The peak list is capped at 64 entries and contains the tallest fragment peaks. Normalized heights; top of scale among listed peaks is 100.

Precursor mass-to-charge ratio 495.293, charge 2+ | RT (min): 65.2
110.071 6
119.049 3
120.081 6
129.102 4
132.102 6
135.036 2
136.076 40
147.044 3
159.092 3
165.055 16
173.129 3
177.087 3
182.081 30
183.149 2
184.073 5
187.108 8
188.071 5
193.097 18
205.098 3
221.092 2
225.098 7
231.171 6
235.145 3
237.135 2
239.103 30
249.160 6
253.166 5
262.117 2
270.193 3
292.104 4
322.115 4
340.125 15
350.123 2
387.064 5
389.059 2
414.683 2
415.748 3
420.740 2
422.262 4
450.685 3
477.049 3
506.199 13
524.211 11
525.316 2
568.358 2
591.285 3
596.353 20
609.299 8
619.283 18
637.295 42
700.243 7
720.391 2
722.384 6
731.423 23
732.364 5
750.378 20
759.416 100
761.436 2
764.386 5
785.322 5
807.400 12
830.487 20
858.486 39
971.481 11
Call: LRPGTAYVL
Confidence: 99%
Molecular formula: C46H76N12O12
Monoisotopic mass: 988.5706 Da
Matched intensity: 42%
Bonds covered: 5 of 8
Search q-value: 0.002
Protein match: CST complex subunit CTC1 (CTC1, Q2NKJ3)
Position in protein: 275-283
Taxon: Homo sapiens
Observed mass: 988.571 Da
Peak annotations: [(132.10, "y1"), (136.08, "immonium Y"), (231.17, "y2"), (253.17, "b2-NH3"), (270.19, "b2"), (420.74, "b8-H2O 2+"), (525.32, "b5"), (568.36, "a6"), (596.35, "b6"), (720.39, "y7"), (731.42, "a7"), (759.42, "b7"), (830.49, "a8"), (858.49, "b8")]
Likely also present: HSDPSILGY/2 at m/z 494.74, with y1 182.08, b2 225.10, y2 239.10, b3 340.13, b5 524.21, b6 637.30, b7 750.38, y7 764.39, b8 807.40

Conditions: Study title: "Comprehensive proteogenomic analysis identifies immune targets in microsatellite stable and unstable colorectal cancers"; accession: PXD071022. Organism: Homo sapiens. Sample details: material: primary tumor tissue (colon); clinical group: colorectal adenocarcinoma; extract: HLA class I peptides (W6/32 immunoprecipitation). Protease: none. For these measurements the instrument was Orbitrap Ascend.